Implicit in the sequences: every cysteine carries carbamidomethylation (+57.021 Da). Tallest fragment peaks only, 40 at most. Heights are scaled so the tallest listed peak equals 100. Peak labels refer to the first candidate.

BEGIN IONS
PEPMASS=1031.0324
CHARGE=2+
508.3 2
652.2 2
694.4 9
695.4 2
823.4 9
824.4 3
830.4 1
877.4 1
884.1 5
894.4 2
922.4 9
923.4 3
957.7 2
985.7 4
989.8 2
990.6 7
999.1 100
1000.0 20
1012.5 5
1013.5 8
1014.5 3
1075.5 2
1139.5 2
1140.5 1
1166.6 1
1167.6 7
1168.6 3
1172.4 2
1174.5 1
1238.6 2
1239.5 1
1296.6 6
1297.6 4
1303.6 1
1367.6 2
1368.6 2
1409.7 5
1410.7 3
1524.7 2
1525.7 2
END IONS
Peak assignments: {"y4": 508.3, "y6": 694.4, "y7": 823.4, "y8": 922.4, "y10": 1167.6, "y11": 1296.6, "y12": 1409.7, "y13": 1524.7, "y15++": 884.1, "b9": 1139.5, "b10": 1238.6, "b11": 1367.6, "y6 isotope": 695.4, "y7 isotope": 824.4, "y8 isotope": 923.4, "b9 isotope": 1140.5, "y10 isotope": 1168.6, "b10 isotope": 1239.5, "y11 isotope": 1297.6, "b11 isotope": 1368.6, "y12 isotope": 1410.7}
Possible sequences:
  M[Oxidation]FNQDIEK[Label:2H(4)]LVEGEEVVR[Label:13C(6)] | confident, 99%
PTMs: oxidation on M1, a SILAC label on K8 and a heavy SILAC label on R17
Formula: C82[13C]6H139[2H]4N23O31S
Calculated monoisotopic mass: 2060.0493 Da
Mass error: +0.4 ppm
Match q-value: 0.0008
Source protein: Interferon-induced GTP-binding protein Mx2 (MX2, P20592)
Residues: 428-444
Neutral mass: 2060.050 Da
Residues whose order the peaks leave open: M1-F2, N3-Q4, K8-L9, G12-E13, E14-R17

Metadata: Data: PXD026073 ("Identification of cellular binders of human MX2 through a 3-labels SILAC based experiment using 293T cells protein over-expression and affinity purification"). Species sampled: Homo sapiens. Sample conditions: strain: 293T; material: cell lysate; extract: streptavidin affinity purification. The protein sample was treated with trypsin for digestion. Which instrument? LTQ Orbitrap Velos. Fragment m/z values are accurate only to about 0.5.